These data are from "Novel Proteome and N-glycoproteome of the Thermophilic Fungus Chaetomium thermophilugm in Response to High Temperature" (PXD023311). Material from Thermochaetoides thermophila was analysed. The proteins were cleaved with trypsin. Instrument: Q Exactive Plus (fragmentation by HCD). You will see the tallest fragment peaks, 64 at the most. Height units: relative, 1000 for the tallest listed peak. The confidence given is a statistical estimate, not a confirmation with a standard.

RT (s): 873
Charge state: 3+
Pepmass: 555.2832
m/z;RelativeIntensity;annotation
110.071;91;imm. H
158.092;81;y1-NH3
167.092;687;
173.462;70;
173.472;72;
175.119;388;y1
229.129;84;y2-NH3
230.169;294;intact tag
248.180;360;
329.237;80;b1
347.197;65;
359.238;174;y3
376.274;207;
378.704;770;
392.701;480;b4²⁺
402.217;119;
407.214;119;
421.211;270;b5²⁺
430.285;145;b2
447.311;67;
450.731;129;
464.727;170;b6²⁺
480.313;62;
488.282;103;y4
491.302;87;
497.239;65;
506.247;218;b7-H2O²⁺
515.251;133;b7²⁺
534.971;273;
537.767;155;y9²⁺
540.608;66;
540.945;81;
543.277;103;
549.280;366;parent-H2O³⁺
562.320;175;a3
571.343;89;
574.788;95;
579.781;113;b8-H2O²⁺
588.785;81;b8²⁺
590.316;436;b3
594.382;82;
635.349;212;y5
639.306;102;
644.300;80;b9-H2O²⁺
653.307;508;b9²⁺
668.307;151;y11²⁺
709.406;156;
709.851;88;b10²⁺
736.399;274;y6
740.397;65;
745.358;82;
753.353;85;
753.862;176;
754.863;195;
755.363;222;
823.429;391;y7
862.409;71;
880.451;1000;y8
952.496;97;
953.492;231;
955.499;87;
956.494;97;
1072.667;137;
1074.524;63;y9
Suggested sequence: (+229.16)-VTC(+57.02)H(+57.02)GSTFEIAR (90%)
PTMs: a TMT 6/10/11-plex tag on the N-terminus, carbamidomethylation on C3 and carbamidomethylation on H4
Theoretical neutral mass: 1662.8351 Da
Mass error: -4.4 ppm
Share of listed intensity explained: 55%
Taxon: Chaetomium thermophilum
Residues whose order the peaks leave open: none